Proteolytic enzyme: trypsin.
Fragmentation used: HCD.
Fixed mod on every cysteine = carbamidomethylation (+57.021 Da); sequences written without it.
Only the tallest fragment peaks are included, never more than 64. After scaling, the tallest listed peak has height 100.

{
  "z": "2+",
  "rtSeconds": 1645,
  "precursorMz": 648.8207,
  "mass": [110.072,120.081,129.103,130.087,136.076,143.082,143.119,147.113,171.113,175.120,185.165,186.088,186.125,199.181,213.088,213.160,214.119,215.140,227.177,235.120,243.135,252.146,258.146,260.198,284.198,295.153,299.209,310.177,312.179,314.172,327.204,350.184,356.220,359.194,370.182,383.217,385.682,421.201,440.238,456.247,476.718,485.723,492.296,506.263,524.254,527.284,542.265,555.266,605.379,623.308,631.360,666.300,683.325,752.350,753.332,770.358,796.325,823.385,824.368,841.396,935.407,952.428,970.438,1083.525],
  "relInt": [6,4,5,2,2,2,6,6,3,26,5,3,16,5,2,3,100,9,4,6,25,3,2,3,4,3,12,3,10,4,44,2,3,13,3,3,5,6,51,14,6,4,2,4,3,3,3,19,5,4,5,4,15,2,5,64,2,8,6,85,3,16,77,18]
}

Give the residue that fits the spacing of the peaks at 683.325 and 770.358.
The interval measures 87.033 and matches serine (S), residue mass 87.032.

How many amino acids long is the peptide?
Length: 12 residues.

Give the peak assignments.
175.120 = y(1) +R | 312.179 = y(2) +H | 383.217 = y(3) +A | 440.238 = y(4) +G | 555.266 = y(5) +D | 683.325 = y(6) +Q | 770.358 = y(7) +S | 385.682 = y(7)^2 | 841.396 = y(8) +A | 421.201 = y(8)^2 | 970.438 = y(9) +E | 485.723 = y(9)^2 | 1083.525 = y(10) +L | 542.265 = y(10)^2 | 214.119 = b(2) +[Carbamyl]-GL | 327.204 = b(3) +L | 456.247 = b(4) +E | 527.284 = b(5) +A | 295.153 = y(2)-NH3 | 666.300 = y(6)-NH3 | 752.350 = y(7)-H2O | 753.332 = y(7)-NH3 | 823.385 = y(8)-H2O | 824.368 = y(8)-NH3 | 952.428 = y(9)-H2O | 476.718 = y(9)-H2O^2 | 186.125 = a(2) | 299.209 = a(3) | 199.181 = LL-CO internal | 215.140 = LE-CO internal | 227.177 = LL internal | 243.135 = LE internal | 314.172 = LEA internal | 356.220 = LLE internal | 110.072 = imm(H)

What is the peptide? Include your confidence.
- [Carbamyl]-GLLEASQDGAHR [99%]

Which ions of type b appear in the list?
b2, b3, b4 and b5.